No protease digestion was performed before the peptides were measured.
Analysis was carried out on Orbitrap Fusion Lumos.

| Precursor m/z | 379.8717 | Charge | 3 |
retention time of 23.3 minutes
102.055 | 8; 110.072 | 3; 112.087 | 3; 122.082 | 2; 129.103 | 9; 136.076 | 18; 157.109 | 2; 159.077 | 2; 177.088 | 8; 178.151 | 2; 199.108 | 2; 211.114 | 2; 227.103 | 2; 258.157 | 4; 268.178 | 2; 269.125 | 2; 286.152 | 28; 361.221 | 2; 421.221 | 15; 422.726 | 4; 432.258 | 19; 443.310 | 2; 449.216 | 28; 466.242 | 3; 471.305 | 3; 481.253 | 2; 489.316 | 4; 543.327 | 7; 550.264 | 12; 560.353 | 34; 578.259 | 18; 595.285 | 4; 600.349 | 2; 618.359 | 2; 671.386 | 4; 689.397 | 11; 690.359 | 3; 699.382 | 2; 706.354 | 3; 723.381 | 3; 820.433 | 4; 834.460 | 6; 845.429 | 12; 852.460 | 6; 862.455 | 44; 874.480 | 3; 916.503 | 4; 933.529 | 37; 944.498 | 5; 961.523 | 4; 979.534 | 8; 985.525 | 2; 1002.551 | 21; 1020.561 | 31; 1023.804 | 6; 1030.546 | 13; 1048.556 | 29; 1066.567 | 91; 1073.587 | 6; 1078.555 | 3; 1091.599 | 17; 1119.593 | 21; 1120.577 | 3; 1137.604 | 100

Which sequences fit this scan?
REYEKRVSA (0.99)

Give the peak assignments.
y2 at 177.088, y4 at 432.258, y5 at 560.353, y6 at 689.397, y7 at 852.460, b2 at 286.152, b3 at 449.216, b4 at 578.259, b5 at 706.354, b6 at 862.455, b7 at 961.523, b8 at 1048.556, y2-H2O at 159.077, y5-NH3 at 543.327, y6-H2O at 671.386, b2-NH3 at 269.125, b6-NH3 at 845.429, b6-H2O(2+) at 422.726, b7-NH3 at 944.498, b8-H2O at 1030.546, a2 at 258.157, a3 at 421.221, a4 at 550.264, a6 at 834.460, a7 at 933.529, a8 at 1020.561, precursor at 1137.604, int(KRVS) at 471.305, imm E at 102.055, imm R-NH3 at 112.087, imm Y at 136.076

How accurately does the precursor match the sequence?
Expected m/z 379.8719; deviation -0.5 ppm.

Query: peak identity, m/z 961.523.
Ion: b7. m/z: 961.523. Corresponds to the first 7 residues (REYEKRV), charge 1+.

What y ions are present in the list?
y2, y4, y5, y6 and y7.